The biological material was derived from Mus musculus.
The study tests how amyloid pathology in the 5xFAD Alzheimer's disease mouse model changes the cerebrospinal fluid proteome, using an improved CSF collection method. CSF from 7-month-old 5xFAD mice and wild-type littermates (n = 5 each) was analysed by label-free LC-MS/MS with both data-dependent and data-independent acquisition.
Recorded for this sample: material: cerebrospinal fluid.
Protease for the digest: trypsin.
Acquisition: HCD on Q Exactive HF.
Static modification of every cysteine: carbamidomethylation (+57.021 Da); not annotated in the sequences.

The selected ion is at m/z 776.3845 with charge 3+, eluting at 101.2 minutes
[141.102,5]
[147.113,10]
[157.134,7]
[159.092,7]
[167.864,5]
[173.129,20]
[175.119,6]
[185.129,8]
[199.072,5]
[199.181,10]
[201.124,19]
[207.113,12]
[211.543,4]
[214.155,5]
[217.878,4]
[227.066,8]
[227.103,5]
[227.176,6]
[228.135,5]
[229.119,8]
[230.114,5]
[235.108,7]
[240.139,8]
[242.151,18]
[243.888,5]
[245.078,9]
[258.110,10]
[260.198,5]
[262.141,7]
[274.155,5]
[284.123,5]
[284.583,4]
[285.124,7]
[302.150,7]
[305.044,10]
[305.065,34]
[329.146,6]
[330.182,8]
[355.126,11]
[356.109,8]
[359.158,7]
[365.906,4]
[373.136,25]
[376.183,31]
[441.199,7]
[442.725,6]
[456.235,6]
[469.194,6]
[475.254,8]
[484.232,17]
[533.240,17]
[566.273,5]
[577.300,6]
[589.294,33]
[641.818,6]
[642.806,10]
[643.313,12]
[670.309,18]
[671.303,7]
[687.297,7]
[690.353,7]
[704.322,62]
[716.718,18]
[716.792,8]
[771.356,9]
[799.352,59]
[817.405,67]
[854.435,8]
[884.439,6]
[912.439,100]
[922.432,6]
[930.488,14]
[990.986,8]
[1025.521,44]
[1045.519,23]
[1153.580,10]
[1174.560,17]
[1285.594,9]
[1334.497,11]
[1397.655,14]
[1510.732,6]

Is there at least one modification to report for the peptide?
None to report.

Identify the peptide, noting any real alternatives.
AFQHWEIIQEDILDNVNDK
Confidence: confident
Other contenders: none

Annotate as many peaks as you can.
ion	m/z
y1	147.11
imm(W)	159.09
int. II-CO	199.18
int. DI-CO	201.12
int. IQ-CO	214.16
int. ED-H2O	227.07
int. II	227.18
int. DI	229.12
int. QE-CO	230.11
int. IQ	242.15
int. ED	245.08
int. QE	258.11
y2	262.14
int. DNV	329.15
int. QED-H2O	355.13
y3-NH3	359.16
int. QED	373.14
y3	376.18
a4	456.24
y4	475.25
b4	484.23
int. HWEI	566.27
b9++	577.30
y5	589.29
b10++	641.82
y11-H2O++	642.81
y11-H2O++ iso1	643.31
b5	670.31
y6-NH3	687.30
y6	704.32
a6	771.36
b6	799.35
y7	817.41
a7	884.44
b7	912.44
y8	930.49
y16++	990.99
b8	1025.52
y9	1045.52
b9	1153.58
y10	1174.56
y11-NH3	1285.59
b11	1397.66
b12	1510.73

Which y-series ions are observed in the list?
y1, y2, y3, y4, y5, y6, y7, y8, y9, y10 and y16.

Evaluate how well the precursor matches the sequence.
A theoretical m/z of 776.3816 puts the error at +3.7 ppm.